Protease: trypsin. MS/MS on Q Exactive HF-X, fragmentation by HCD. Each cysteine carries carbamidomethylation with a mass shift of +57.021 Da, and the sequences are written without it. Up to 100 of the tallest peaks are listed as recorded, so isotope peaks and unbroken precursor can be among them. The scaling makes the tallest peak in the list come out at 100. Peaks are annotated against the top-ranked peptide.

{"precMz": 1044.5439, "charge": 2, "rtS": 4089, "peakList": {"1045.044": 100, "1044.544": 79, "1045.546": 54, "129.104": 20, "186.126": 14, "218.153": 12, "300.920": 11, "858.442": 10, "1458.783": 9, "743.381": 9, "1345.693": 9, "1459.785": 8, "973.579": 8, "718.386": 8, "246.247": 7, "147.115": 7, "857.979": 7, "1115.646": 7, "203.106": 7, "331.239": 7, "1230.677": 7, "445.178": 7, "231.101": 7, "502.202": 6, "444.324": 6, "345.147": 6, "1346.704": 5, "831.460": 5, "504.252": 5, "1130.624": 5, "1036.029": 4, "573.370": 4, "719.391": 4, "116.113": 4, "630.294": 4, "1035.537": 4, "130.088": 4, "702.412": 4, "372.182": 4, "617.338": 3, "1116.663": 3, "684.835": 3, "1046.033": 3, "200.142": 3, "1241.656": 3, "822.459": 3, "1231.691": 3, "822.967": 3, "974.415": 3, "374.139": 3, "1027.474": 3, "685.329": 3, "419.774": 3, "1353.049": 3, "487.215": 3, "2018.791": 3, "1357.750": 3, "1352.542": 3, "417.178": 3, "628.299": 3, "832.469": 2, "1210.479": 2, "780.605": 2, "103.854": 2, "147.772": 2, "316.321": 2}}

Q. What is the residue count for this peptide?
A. Number of residues: 20.

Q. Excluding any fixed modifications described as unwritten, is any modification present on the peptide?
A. Yes. Mods: cyclisation to pyroglutamate on the N-terminus.

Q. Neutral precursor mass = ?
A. M = (m/z − 1.00728) × 2 = 2087.073 Da.

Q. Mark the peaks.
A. y1 +K = 147.115, y2 +A = 218.153, y3 +L = 331.239, y4 +L = 444.324, y5 +E = 573.370, y6 +E = 702.412, y9 +GTI = 973.579, y11 +AA = 1115.646, y12 +D = 1230.677, y13 +D = 1345.693, y14 +L = 1458.783, y16 2+ +GK = 822.459, y17 2+ +A = 857.979, b3 +[Gln->pyro-Glu]-QFD = 374.139, b4 +A = 445.178, b5 +G = 502.202, b6 +K = 630.294, b7 +L = 743.381, y1-H2O = 129.104, y1-NH3 = 130.088, y2-H2O = 200.142, b13-H2O 2+ = 628.299, b14-H2O 2+ = 684.835, p-H2O 2+ = 1035.537, p 2+ = 1044.544, GK internal = 186.126, IEE internal = 372.182, y16 2+ isotope = 822.967, p 2+ isotope = 1045.044, p 2+ 2nd isotope = 1045.546, y12 isotope = 1231.691, y13 isotope = 1346.704, y14 isotope = 1459.785

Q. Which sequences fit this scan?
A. [Gln->pyro-Glu]-QFDAGKLDDAAGTIEELLAK, probability 0.99

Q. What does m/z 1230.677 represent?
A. Peak at m/z 1230.677, assigned y12: the last 12 residues (DAAGTIEELLAK), charge 1+.